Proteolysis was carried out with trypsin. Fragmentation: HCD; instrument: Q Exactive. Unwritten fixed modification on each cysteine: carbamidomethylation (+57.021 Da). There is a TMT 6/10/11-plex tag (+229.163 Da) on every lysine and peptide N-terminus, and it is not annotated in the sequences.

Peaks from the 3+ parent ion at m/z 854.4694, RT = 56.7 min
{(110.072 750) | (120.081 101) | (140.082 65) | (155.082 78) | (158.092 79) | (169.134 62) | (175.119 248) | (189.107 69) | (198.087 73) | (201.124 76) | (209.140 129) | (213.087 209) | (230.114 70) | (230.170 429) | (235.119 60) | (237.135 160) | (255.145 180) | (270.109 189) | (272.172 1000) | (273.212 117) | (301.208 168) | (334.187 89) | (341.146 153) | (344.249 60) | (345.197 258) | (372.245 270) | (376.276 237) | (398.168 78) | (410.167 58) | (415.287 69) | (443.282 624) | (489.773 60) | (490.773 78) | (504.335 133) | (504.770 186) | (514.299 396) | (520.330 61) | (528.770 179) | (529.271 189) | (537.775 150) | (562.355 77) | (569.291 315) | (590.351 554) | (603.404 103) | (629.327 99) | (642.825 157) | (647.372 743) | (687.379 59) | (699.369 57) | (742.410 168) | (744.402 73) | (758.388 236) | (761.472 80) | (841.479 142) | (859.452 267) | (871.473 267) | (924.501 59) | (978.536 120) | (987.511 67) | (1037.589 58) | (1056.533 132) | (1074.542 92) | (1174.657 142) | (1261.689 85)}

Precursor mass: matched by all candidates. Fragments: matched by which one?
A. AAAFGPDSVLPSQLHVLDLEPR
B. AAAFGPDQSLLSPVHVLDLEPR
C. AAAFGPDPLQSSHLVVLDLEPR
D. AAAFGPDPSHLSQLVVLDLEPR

AAAFGPDQSLLSPVHVLDLEPR, labeled B.

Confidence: near certain
Ions assigned: immonium H (110.072); immonium F (120.081); internal-GP (155.082); y_1-NH3 (158.092); y_1 (175.119); internal-SL (201.124); internal-VH-CO (209.140); internal-PD (213.087); cleaved tag (230.170); internal-VH (237.135); y_2-NH3 (255.145); internal-GPD (270.109); y_2 (272.172); a_1 (273.212); b_1 (301.208); internal-PVH (334.187); internal-PDQ (341.146); a_2 (344.249); b_2 (372.245); internal-GPDQ (398.168); a_3 (415.287); b_3 (443.282); y_8++ (489.773); y_4 (514.299); a_4 (562.355); b_4 (590.351); y_5 (629.327); b_5 (647.372); y_6 (742.410); y_7 (841.479); b_7 (859.452); y_8 (978.536); b_8 (987.511); b_9-H2O (1056.533); b_9 (1074.542); y_10 (1174.657); y_11 (1261.689)